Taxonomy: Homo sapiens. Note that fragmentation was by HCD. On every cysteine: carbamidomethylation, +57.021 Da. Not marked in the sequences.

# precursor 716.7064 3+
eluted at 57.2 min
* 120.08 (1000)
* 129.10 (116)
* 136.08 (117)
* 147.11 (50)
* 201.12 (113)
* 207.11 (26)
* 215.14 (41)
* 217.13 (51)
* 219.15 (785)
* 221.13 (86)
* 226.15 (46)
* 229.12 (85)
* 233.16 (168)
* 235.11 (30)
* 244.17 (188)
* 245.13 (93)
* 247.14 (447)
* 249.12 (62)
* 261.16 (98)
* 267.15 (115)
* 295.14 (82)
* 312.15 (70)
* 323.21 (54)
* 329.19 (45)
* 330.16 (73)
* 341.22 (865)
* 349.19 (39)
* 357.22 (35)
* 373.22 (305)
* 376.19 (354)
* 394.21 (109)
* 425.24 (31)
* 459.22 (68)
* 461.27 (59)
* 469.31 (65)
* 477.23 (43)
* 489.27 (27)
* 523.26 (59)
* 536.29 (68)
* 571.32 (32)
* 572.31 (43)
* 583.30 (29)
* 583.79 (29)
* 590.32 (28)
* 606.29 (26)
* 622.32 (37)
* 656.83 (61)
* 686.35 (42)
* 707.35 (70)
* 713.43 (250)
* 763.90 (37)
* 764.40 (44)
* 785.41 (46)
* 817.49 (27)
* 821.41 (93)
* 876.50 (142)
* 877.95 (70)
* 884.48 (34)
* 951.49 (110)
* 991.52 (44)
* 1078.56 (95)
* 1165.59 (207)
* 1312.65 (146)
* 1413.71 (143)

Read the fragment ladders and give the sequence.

Given a precursor m/z of 716.7064 and a charge of 3+, the neutral mass equals 2147.097 Da.

y ions, from the C-terminus, starting at water plus a proton (19.018):
y1 147.11: +128.09 = K
y2 244.17: +97.06 = P
y3 341.22: +97.05 = P
y4 469.31: +128.09 = K
y6 713.43: +244.12 = a gap, perhaps F + P, or L/I + M
y7 876.50: +163.07 = Y
y8 991.52: +115.02 = D
y9 1078.56: +87.04 = S
y10 1165.59: +87.03 = S
y11 1312.65: +147.06 = F
y12 1413.71: +101.06 = T
The whole peptide (MH+) lies 734.39 above the last y ion, matching an open gap

b series, N-terminal end first, starting from the mass of a proton (1.007):
b2 247.14: +246.13 = a gap, perhaps F + V
b3 394.21: +147.07 = F
b5 622.32: +228.11 = a gap, perhaps D + L/I, or E + V, or M + P

Joining the ladders at b 622.32 and y 1413.71: 113.08 = L/I

What the steps support is <246.13>F<228.11>LTFSSDY<244.12>KPPK; they leave the rest open. L is written for L/I.

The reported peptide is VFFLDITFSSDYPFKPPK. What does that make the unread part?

246.13 Da is VF, whose residues add up to 246.137.
228.11 Da is LD, whose residues add up to 228.111.
244.12 Da is PF, whose residues add up to 244.121.
The peptide's calculated mass is 2147.098 Da.

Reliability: confident, 99%
Ion assignments: y1 at 147.11 | y2 at 244.17 | y3 at 341.22 | y4 at 469.31 | y6 at 713.43 | y6(2+) at 357.22 | y7 at 876.50 | y8 at 991.52 | y9 at 1078.56 | y10 at 1165.59 | y10(2+) at 583.30 | y11 at 1312.65 | y11(2+) at 656.83 | y12 at 1413.71 | y12(2+) at 707.35 | y13(2+) at 763.90 | y14(2+) at 821.41 | y15(2+) at 877.95 | y16(2+) at 951.49 | b2 at 247.14 | b3 at 394.21 | b5 at 622.32 | y1-H2O at 129.10 | y2-H2O at 226.15 | y3-H2O at 323.21 | a2 at 219.15 | int(LD-CO) at 201.12 | int(FS-CO) at 207.11 | int(IT) at 215.14 | int(PF-CO) at 217.13 | int(TF-CO) at 221.13 | int(LD) at 229.12 | int(FL-CO) at 233.16 | int(FS) at 235.11 | int(PF) at 245.13 | int(TF) at 249.12 | int(FL) at 261.16 | int(FF-CO) at 267.15 | int(FF) at 295.14 | int(DIT-H2O) at 312.15 | int(DIT) at 330.16 | int(PFK) at 373.22 | int(FLD) at 376.19 | int(DITF) at 477.23 | int(FLDI) at 489.27 | int(FFLD) at 523.26 | int(YPFK) at 536.29 | immonium F at 120.08 | immonium Y at 136.08 | y13(2+) M+1 at 764.40